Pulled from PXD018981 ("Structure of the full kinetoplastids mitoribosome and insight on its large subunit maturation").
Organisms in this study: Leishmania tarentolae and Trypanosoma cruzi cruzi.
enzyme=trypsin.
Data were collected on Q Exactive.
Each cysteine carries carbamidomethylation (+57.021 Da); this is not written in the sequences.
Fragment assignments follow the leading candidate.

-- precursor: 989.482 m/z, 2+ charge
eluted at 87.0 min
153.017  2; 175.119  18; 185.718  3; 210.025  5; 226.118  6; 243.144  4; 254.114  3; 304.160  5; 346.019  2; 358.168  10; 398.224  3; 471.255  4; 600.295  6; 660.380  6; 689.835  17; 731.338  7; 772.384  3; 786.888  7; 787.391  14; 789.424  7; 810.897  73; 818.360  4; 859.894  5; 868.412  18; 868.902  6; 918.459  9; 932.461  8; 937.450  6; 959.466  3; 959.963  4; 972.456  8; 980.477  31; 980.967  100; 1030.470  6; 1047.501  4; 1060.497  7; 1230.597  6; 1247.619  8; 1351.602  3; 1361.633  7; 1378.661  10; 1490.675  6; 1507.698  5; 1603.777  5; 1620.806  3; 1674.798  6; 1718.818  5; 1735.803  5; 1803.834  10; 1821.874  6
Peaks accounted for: 175.119 = y1 | 304.160 = y2 | 660.380 = y5 | 789.424 = y6 | 918.459 = y7 | 1047.501 = y8 | 1247.619 = y10 | 1378.661 = y11 | 689.835 = y11 2+ | 1507.698 = y12 | 1620.806 = y13 | 810.897 = y13 2+ | 1735.803 = y14 | 868.412 = y14 2+ | 932.461 = y15 2+ | 243.144 = b2 | 358.168 = b3 | 471.255 = b4 | 600.295 = b5 | 731.338 = b6 | 818.360 = b7 | 1060.497 = b9 | 1674.798 = b14 | 1803.834 = b15 | 772.384 = y6-NH3 | 1030.470 = y8-NH3 | 1230.597 = y10-NH3 | 1361.633 = y11-NH3 | 1490.675 = y12-NH3 | 1603.777 = y13-NH3 | 859.894 = y14-NH3 2+ | 226.118 = b2-NH3 | 980.477 = precursor-H2O 2+ | 980.967 = precursor-NH3 2+
Peptide: NKDIEMSIEEESLRER
Confidence: secure
Molecular formula: C80H136N24O32S
Cleavages seen: 13 of 15
Precursor neutral mass: 1976.949 Da
Order taken from the database: S12-R14